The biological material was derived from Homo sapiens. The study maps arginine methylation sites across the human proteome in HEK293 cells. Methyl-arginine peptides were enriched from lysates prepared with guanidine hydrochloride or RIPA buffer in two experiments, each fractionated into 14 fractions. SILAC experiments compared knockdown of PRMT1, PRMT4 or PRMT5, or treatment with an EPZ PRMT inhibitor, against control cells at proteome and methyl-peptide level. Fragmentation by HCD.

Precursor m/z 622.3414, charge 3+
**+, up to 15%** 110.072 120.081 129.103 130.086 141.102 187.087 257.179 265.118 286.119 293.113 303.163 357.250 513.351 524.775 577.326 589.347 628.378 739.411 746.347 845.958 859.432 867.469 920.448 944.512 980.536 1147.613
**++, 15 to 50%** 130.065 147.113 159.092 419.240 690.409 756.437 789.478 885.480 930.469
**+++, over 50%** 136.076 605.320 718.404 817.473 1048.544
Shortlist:
1. RYVWLVYEQDRPLK [near certain]
Mods: none; Precursor mass error: +1.5 ppm; Bond coverage: 10 of 13; Protein: Phosphatidylethanolamine-binding protein 1 (PEBP1, P30086); Residues: 119-132; Organism: Homo sapiens; Neutral mass: 1864.002 Da
Assignments: 129.103 is y1-H2O | 130.086 is y1-NH3 | 136.076 is imm Y | 147.113 is y1 | 159.092 is imm W | 257.179 is y4(2+) | 265.118 is internal-YE-CO | 293.113 is internal-YE | 303.163 is b4(2+) | 357.250 is y3 | 419.240 is b3 | 513.351 is y4 | 524.775 is y8(2+) | 577.326 is a4 | 605.320 is b4 | 628.378 is y5 | 690.409 is a5 | 718.404 is b5 | 739.411 is y6-NH3 | 756.437 is y6 | 789.478 is a6 | 817.473 is b6 | 845.958 is y13-H2O(2+) | 867.469 is y7-H2O | 885.480 is y7 | 980.536 is b7 | 1048.544 is y8 | 1147.613 is y9